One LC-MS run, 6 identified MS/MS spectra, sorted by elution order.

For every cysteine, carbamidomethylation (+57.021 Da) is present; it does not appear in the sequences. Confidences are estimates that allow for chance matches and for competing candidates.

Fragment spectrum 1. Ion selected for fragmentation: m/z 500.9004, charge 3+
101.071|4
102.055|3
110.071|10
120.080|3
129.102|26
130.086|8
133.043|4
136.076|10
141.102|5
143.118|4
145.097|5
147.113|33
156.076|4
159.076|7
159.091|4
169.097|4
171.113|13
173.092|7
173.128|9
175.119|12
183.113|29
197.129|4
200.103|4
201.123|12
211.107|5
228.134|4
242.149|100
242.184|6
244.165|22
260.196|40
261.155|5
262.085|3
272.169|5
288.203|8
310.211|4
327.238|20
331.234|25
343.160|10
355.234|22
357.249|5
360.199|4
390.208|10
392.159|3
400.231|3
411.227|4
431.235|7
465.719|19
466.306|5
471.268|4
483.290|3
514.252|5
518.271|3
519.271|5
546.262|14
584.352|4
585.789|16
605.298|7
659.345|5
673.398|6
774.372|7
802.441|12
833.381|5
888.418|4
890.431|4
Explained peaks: 175.119 = y1 +R | 390.208 = y3 +SQ | 518.271 = y4 +Q | 605.298 = y5 +S | 890.431 = y8 +GDI | 514.252 = y9^2 +H | 392.159 = b7^2 | 133.043 = a1 | 262.085 = a2 | 101.071 = imm. Q | 102.055 = imm. E | 110.071 = imm. H
Best candidate: CEALHGDISQSQR (0.90)
PTMs: only the fixed ones
Chemical formula: C59H97N21O23S
Share of listed intensity explained: 10%
Bond coverage: 7 of 12
Order not shown by the fragments: C1-L4, G6-D7, S11-Q12

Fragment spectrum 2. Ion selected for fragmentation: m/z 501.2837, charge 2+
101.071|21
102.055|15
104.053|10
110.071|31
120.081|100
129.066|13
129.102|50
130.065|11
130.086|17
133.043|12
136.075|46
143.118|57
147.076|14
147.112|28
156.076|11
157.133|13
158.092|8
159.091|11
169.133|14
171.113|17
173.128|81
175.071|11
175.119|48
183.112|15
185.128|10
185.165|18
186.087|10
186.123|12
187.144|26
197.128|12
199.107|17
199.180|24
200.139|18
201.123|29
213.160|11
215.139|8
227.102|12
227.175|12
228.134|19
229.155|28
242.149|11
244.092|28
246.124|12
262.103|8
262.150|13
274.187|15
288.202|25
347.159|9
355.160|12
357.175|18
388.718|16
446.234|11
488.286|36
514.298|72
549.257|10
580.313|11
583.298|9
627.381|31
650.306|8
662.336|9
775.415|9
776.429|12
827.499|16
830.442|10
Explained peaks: 175.119 = y1 +R | 288.202 = y2 +I | 514.298 = y4 +PE | 627.381 = y5 +I | 827.499 = y7 +SI | 175.071 = b2 +SS | 262.103 = b3 +S | 158.092 = y1-NH3 | 244.092 = b3-H2O | 357.175 = b4-H2O | 147.076 = a2 | 102.055 = imm. E
Best candidate: SSSIIPEIR (0.99)
PTMs: none
Chemical formula: C43H76N12O15
Share of listed intensity explained: 22%
Bond coverage: 6 of 8
Order not shown by the fragments: P6-E7

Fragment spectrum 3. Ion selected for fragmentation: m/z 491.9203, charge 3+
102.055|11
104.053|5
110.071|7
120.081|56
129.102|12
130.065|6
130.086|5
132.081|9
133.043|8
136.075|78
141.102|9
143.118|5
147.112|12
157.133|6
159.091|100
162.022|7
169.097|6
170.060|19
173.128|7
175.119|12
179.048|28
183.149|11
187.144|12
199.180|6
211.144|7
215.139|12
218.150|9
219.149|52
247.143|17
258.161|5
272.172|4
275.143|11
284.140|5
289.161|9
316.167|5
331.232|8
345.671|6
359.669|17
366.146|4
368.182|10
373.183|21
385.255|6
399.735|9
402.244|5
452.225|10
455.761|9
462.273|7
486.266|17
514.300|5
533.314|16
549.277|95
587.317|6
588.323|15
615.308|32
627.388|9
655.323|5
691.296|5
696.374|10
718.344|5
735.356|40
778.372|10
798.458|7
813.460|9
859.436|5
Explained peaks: 147.112 = y1 +K | 218.150 = y2 +A | 331.232 = y3 +L | 462.273 = y4 +M | 533.314 = y5 +A | 696.374 = y6 +Y | 859.436 = y7 +Y | 373.183 = b3 +RSE | 486.266 = b4 +I | 615.308 = b5 +E | 778.372 = b6 +Y | 129.102 = y1-H2O | 130.086 = y1-NH3 | 587.317 = a5 | 316.167 = int(AML) | 366.146 = int(YAM) | 102.055 = imm. E | 104.053 = imm. M | 136.075 = imm. Y
Best candidate: RSEIEYYAMLAK (0.99)
PTMs: none
Chemical formula: C66H104N16O20S
Share of listed intensity explained: 28%
Bond coverage: 9 of 11
Order not shown by the fragments: R1-E3
Likely co-fragmented peptide: FVWPYGGR (2+), giving 175.119 = y1 | 247.143 = b2 | 289.161 = y3 | 452.225 = y4 | 549.277 = y5 | 735.356 = y6

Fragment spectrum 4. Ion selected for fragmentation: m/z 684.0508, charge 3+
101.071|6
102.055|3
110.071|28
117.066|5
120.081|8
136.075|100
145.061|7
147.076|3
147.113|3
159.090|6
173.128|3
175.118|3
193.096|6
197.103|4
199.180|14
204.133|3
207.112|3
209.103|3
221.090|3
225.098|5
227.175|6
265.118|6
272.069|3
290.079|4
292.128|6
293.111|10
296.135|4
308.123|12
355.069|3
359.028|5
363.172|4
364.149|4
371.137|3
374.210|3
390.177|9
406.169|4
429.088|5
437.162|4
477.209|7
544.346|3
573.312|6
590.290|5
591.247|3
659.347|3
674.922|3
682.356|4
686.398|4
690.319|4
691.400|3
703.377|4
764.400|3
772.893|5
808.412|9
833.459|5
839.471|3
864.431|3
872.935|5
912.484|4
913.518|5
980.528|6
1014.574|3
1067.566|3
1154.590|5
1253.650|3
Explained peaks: 147.113 = y1 +K | 204.133 = y2 +G | 1014.574 = y10 | 912.484 = y18^2 | 227.175 = b2 +II | 374.210 = b3 +M(ox) | 199.180 = a2 | 101.071 = imm. Q | 102.055 = imm. E | 110.071 = imm. H
Best candidate: IIM(ox)AAAAQHLTPVTLELGGK (0.90)
PTMs: oxidation on M3
Chemical formula: C91H156N24O27S
Share of listed intensity explained: 17%
Bond coverage: 5 of 19
Order not shown by the fragments: A4-L10, T11-G18

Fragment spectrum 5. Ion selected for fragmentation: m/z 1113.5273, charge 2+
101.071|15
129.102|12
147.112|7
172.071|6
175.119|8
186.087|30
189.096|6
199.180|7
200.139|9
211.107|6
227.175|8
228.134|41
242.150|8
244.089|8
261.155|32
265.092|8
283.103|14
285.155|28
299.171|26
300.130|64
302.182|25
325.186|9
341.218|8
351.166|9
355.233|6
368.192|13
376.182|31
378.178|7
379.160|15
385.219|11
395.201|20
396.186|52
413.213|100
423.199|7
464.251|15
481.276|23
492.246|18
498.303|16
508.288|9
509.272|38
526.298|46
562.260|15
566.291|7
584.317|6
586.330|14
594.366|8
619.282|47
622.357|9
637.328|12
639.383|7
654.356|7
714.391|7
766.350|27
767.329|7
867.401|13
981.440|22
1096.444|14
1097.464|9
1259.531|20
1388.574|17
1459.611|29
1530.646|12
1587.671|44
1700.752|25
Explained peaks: 147.112 = y1 +K | 261.155 = y2 +N | 376.182 = y3 +D | 562.260 = y4 +W | 619.282 = y5 +G | 766.350 = y6 +F | 867.401 = y7 +T | 981.440 = y8 +N | 1259.531 = y10 +YD | 1388.574 = y11 +E | 1459.611 = y12 +A | 1530.646 = y13 +A | 1587.671 = y14 +G | 1700.752 = y15 +L | 228.134 = b2 +IN | 285.155 = b3 +G | 413.213 = b4 +Q | 526.298 = b5 +I | 639.383 = b6 +L | 129.102 = y1-H2O | 211.107 = b2-NH3 | 395.201 = b4-H2O | 396.186 = b4-NH3 | 508.288 = b5-H2O | 509.272 = b5-NH3 | 622.357 = b6-NH3 | 200.139 = a2 | 385.219 = a4 | 498.303 = a5 | 172.071 = int(NG) | 186.087 = int(GQ) | 199.180 = int(IL-CO) | 227.175 = int(IL) | 242.150 = int(QI) | 299.171 = int(GQI) | 300.130 = int(NGQ) | 355.233 = int(QIL) | 101.071 = imm. Q
Best candidate: INGQILGAAEYDNTFGWDNK (0.99)
PTMs: none
Chemical formula: C99H144N26O33
Share of listed intensity explained: 77%
Bond coverage: 17 of 19
Order not shown by the fragments: I1-N2, Y11-D12

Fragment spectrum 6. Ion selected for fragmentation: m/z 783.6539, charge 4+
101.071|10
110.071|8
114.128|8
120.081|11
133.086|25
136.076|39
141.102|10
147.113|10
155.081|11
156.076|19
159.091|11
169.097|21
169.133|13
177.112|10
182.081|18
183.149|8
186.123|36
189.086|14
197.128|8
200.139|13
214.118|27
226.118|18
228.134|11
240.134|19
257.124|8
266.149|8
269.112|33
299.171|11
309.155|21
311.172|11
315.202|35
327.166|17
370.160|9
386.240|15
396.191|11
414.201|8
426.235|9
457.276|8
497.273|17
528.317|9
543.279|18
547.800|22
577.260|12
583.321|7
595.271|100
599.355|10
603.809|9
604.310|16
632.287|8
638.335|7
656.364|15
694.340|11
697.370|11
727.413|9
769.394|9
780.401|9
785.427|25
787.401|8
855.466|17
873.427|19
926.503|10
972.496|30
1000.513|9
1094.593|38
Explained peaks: 147.113 = y1 +K | 315.202 = y3 +PA | 386.240 = y4 +A | 457.276 = y5 +A | 528.317 = y6 +A | 599.355 = y7 +A | 727.413 = y9 +GA | 855.466 = y11 +AG | 926.503 = y12 +A | 1094.593 = y14 +PA | 547.800 = y14^2 | 583.321 = y15^2 +A | 214.118 = b2 +NV | 543.279 = b5 +TDL | 656.364 = b6 +I | 787.401 = b7 +M | 1000.513 = b9 +NV | 200.139 = y2-H2O | 769.394 = b7-H2O | 186.123 = a2 | 226.118 = int(GAP) | 228.134 = int(VGA) | 240.134 = int(AAP) | 257.124 = int(AAGG) | 311.172 = int(AAAP) | 426.235 = int(PVSAA) | 497.273 = int(PVSAAA)
Best candidate: NVTDLIMNVGAGGGGGGAPVSAAAPAAAGGAAAAAPAK (0.90)
PTMs: none
Chemical formula: C132H219N41O45S
Share of listed intensity explained: 40%
Bond coverage: 16 of 37
Order not shown by the fragments: N1-V2, T3-L5, N8-V9, G10-A23, P25-A26, A28-G29, G30-A31, P36-A37

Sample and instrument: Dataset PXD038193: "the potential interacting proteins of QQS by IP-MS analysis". Derived from Arabidopsis thaliana. Conditions of this sample: material: anthers; time: flower stage 12-15; genotype: QQS overexpression (35S:QQS-GFP); extract: anti-GFP immunoprecipitation. The peptides result from digestion with trypsin. Which instrument and fragmentation? LTQ and HCD.